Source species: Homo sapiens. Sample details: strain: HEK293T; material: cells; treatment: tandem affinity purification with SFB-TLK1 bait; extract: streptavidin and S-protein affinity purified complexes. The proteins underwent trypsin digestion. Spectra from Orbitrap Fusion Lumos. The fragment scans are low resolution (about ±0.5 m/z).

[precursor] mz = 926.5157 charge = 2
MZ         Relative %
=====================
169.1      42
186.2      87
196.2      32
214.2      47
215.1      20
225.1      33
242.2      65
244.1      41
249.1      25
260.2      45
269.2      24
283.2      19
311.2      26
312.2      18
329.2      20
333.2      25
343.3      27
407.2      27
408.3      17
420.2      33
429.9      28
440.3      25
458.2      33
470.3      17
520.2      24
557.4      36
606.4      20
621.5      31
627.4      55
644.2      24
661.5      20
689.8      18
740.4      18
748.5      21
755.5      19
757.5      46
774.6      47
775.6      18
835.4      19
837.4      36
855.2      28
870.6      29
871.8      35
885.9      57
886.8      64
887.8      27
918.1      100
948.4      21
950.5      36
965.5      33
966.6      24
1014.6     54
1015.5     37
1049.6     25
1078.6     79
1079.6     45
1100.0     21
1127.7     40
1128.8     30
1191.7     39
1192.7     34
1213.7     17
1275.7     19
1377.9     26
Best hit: QLSFK[Carbamidomethyl]IIQTDLTM[Oxidation]LK (0.75)
Observed mass: 1851.017 Da
Peak labels:
  1078.6 y9
  242.2 b2
  774.6 b6
  214.2 a2
  757.5 b6-NH3
  260.2 y2
  1079.6 y9 isotope
  1191.7 y10
  837.4 y7
  1192.7 y10 isotope
  965.5 y8
  458.2 b4-H2O
  225.1 b2-NH3
  621.5 y5
  870.6 b7-NH3
  407.2 y3
  311.2 b3-H2O
  966.6 y8 isotope
  948.4 y8-NH3
  329.2 b3
  661.5 b5
  775.6 b6 isotope
  1213.7 b10-H2O